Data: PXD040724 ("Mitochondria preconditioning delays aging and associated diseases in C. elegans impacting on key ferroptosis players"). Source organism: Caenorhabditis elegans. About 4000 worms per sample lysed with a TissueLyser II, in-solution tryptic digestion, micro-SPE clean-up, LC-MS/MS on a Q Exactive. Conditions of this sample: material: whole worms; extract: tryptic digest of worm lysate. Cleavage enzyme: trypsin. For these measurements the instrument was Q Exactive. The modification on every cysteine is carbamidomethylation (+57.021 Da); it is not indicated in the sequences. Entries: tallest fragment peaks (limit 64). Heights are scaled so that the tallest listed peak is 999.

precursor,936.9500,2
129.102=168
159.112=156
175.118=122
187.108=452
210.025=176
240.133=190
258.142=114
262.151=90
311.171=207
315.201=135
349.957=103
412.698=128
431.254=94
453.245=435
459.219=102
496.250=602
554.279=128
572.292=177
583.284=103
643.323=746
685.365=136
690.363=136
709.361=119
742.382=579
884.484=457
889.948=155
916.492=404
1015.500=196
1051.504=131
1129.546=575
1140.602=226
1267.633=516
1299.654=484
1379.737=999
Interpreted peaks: y1 175.118 | y2 262.151 | y4 496.250 | y5 643.323 | y6 742.382 | y8 1015.500 | y9 1129.546 | y11 1299.654 | b2 187.108 | b3 258.142 | b5 459.219 | b3-H2O 240.133 | a2 159.112
Proposed sequence: SVASNDGLNCIVFSFSR [99%]
Formula: C80H125N23O27S; Calculated mass: 1871.8836 Da; Mass error: +1.0 ppm; Backbone bonds with an ion: 11 of 16; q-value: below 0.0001; Protein match: mRNA transport homolog 4 (mtr-4, Q23223); Position in protein: 367-383; Protein's organism: Caenorhabditis elegans